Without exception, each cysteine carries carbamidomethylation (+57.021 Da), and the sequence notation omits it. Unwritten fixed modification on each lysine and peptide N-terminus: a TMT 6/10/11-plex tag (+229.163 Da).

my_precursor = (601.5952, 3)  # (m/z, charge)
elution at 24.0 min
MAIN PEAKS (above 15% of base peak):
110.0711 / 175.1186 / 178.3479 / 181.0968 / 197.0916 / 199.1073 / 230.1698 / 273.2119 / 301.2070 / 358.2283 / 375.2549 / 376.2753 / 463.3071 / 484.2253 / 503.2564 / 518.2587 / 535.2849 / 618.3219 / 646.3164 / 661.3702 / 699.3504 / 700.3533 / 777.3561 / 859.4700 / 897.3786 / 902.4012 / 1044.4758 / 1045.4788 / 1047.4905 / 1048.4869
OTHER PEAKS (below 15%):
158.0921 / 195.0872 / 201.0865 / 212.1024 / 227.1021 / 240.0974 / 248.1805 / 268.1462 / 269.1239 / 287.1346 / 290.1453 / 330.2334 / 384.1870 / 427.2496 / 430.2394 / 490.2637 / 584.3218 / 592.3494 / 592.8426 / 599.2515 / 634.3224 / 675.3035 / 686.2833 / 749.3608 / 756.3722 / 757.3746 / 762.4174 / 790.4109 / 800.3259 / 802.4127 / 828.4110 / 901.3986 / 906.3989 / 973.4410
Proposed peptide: QCQMEPNSDGHDR [0.99]
Modifications: only the fixed ones
Precursor mass error: -2.1 ppm
From protein: tRNA methyltransferase 10 homolog A (TRMT10A, Q8TBZ6)
Residues: 77-89
Species: Homo sapiens
What each peak is: 110.0711 -> H immonium, 158.0921 -> y1-NH3, 175.1186 -> y1, 230.1698 -> intact tag, 290.1453 -> y2, 330.2334 -> a1, 358.2283 -> b1, 484.2253 -> y4, 490.2637 -> a2, 518.2587 -> b2, 599.2515 -> y5, 618.3219 -> a3, 646.3164 -> b3, 686.2833 -> y6, 749.3608 -> a4, 777.3561 -> b4, 800.3259 -> y7, 897.3786 -> y8, 906.3989 -> b5

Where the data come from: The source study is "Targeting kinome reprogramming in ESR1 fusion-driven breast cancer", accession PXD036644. Species listed for the study: Homo sapiens and Mus musculus. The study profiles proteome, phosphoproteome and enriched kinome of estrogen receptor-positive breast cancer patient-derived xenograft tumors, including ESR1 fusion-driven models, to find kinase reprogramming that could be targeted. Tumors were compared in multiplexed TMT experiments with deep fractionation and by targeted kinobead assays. Recorded for this sample: material: patient-derived xenograft tumor; clinical group: ER-positive breast cancer; fraction: 04. Proteins were digested with trypsin. These are HCD spectra acquired on LTQ Orbitrap.